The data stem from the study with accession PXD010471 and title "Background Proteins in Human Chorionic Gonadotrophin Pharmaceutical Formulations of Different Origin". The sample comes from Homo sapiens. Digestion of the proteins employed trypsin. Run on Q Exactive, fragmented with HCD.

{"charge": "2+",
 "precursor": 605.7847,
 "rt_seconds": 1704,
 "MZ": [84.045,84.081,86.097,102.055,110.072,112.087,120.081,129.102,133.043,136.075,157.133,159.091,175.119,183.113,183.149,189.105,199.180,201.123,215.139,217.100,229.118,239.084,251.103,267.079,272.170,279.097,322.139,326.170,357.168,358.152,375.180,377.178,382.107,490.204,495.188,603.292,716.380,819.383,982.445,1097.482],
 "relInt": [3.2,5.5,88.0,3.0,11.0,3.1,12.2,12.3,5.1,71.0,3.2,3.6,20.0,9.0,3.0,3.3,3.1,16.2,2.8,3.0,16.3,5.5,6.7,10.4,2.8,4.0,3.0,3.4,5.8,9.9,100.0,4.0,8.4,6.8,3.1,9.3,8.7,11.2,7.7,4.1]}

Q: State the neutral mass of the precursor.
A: Neutral mass: 1209.555 Da; formula: (m/z − 1.00728) × 2.

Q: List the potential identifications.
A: IDYCILDPCR - near certain, 99%

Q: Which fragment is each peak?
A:
86.097	imm L/I
112.087	imm R-NH3
136.075	imm Y
175.119	y1
189.105	CI-CO internal
201.123	a2
217.100	CI internal
229.118	b2
239.084	YC-CO internal
251.103	DY-CO internal
267.079	YC internal
279.097	DY internal
326.170	LDP internal
357.168	y3-H2O
358.152	y3-NH3
375.180	y3
382.107	DYC internal
490.204	y4
495.188	b4
603.292	y5
716.380	y6
819.383	y7
982.445	y8
1097.482	y9

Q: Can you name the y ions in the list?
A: y1, y3, y4, y5, y6, y7, y8 and y9.